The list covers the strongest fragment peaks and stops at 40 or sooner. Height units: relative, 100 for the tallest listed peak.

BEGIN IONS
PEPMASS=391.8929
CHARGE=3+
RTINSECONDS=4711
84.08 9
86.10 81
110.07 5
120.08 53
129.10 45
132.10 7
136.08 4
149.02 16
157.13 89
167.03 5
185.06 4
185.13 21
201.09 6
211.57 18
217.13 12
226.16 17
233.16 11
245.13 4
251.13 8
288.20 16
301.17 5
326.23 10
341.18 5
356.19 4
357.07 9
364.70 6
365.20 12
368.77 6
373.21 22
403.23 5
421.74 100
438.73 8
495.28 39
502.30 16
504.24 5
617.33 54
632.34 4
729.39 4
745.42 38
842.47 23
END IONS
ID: ALFPKDVDRL
Posterior probability: 99%
Modified residues: none; Chemical formula: C54H88N14O15; Precursor error: +1.3 ppm; Intensity explained: 77%; Cleavages seen: 8 of 9; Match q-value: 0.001
Peak annotations:
84.08	imm(K-NH3)
86.10	imm(L/I)
120.08	imm(F)
132.10	y1
157.13	a2
185.13	b2
217.13	internal-FP-CO
226.16	internal-PK
245.13	internal-FP
288.20	y2
341.18	internal-PKD
364.70	y6-NH3++
373.21	y6++
403.23	y3
421.74	y7++
495.28	y8++
502.30	y4
617.33	y5
745.42	y6
842.47	y7

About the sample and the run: Source organism: Homo sapiens. Recorded for this sample: strain: HAP1; material: cultured cells; extract: HLA class I immunopeptides (W6/32 immunoprecipitation). Protease treatment was omitted before the peptides were measured. MS2 spectra: HCD, acquired on Q Exactive HF.